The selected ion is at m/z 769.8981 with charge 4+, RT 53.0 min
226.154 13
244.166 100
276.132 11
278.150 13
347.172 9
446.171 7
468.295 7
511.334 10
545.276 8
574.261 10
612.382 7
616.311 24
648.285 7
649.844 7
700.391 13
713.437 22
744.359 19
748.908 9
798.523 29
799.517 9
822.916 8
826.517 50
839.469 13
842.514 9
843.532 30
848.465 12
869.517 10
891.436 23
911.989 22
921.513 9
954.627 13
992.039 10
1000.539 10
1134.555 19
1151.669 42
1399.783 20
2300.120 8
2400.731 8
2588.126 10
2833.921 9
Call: RGIAITTIKQGMEPPTFTGWFQAWDPK (very strong)
Chemical formula: C143H214N36O38S; Error: -0.2 ppm; Share of listed intensity explained: 65%; Stretches of unproven order: R1-I5, Q10-E13, P15-F17, W24-D25, P26-K27
Peak annotations: 244.166 y2; 826.517 b8; 798.523 a8; 616.311 y5; 891.436 y7; 713.437 b7; 1399.783 b13; 1134.555 y9; 744.359 y6; 700.391 b13++; 226.154 y2-H2O; 839.469 b16-NH3++; 954.627 b9; 1000.539 b19++; 992.039 b19-NH3++; 511.334 b5; 748.908 b14++; 347.172 internal-FQA; 921.513 b17++; 545.276 y4; 612.382 b6; 446.171 internal-QGME

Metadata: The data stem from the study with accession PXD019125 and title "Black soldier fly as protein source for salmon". Species sampled: Salmo salar. The protein sample was treated with trypsin for digestion. For these measurements the instrument was Q Exactive and fragmentation was done by HCD.